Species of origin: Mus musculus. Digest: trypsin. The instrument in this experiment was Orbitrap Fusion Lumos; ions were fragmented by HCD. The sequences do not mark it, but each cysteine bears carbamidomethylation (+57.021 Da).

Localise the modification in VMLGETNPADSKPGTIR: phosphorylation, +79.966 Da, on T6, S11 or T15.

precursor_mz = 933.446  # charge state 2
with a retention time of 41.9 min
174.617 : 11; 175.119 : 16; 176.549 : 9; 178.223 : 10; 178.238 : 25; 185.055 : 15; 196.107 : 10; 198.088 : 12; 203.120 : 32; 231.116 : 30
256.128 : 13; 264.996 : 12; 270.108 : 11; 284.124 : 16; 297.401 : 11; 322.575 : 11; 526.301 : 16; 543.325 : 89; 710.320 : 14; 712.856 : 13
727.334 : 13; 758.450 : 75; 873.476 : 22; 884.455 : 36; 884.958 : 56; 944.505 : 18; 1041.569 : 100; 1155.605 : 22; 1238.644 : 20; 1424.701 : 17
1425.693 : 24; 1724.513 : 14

Assigned site T6: VMLGET[+79.9663]NPADSKPGTIR. A modification at T6 accounts for y_7 at 758.450, y_10 at 1041.569 and y_11 at 1155.605, whereas one at S11 does not. y_5 at 543.325, y_7 at 758.450 and y_10 at 1041.569 can be explained by T6 but not by T15.

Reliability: 99%
Labelled peaks:
mz,ion
175.119,y_1
543.325,y_5
758.450,y_7
873.476,y_8
944.505,y_9
1041.569,y_10
1155.605,y_11
231.116,b_2
526.301,y_5-NH3
1238.644,y_12-H3PO4
1424.701,y_14-H3PO4
712.856,y_14-H3PO4(2+)
727.334,b_7-H3PO4
203.120,a_2
884.455,precursor-H3PO4(2+)
256.128,internal-PGT
284.124,internal-PAD
884.958,precursor-H3PO4(2+) isotope
1425.693,y_14-H3PO4 isotope